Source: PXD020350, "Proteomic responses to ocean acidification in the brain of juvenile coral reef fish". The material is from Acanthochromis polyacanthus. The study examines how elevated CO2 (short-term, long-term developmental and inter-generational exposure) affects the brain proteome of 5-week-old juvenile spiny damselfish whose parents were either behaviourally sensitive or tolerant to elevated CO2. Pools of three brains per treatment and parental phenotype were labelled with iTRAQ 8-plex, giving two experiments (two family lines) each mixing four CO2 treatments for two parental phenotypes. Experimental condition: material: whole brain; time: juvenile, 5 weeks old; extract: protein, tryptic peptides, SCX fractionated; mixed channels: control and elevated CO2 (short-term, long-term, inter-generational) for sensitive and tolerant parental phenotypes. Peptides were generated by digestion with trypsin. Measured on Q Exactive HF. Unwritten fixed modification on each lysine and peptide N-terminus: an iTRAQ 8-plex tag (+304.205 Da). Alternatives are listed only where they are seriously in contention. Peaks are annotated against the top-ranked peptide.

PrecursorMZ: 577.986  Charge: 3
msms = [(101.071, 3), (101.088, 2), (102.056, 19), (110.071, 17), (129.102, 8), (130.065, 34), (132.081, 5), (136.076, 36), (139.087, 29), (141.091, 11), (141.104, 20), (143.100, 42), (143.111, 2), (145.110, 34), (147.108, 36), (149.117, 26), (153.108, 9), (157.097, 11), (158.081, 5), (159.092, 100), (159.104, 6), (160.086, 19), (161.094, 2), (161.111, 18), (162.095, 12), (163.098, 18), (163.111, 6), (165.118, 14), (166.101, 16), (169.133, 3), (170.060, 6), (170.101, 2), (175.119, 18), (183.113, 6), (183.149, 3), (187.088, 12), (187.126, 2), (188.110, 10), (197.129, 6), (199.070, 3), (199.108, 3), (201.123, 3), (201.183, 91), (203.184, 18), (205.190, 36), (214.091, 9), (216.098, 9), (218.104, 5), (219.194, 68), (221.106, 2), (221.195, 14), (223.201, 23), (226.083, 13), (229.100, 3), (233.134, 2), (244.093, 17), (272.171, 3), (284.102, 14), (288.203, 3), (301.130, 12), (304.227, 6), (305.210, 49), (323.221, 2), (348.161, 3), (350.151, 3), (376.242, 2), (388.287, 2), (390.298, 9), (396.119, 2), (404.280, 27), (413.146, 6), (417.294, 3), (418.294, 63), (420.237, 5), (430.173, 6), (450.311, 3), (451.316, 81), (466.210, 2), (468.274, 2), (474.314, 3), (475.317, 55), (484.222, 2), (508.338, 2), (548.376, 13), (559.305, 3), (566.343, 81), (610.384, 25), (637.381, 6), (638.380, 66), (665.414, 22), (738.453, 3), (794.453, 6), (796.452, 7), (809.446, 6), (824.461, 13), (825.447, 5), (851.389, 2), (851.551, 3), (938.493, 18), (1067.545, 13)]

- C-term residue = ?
  Lysine [K].

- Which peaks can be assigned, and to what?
  m/z 451.32: y1 +K
m/z 566.34: y2 +D
m/z 665.41: y3 +V
m/z 794.45: y4 +E
m/z 418.29: b1 +I
m/z 475.32: b2 +G
m/z 638.38: b3 +Y
m/z 824.46: b4 +W
m/z 938.49: b5 +N
m/z 1067.55: b6 +E
m/z 390.30: a1
m/z 610.38: a3
m/z 430.17: int(WNE)
m/z 102.06: imm. E
m/z 136.08: imm. Y
m/z 159.09: imm. W
m/z 305.21: cleaved tag

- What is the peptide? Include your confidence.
  IGYWNEVDK
Confidence: secure

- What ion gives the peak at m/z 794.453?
  The signal at m/z 794.453 corresponds to y4, namely the last 4 residues (EVDK), charge 1+.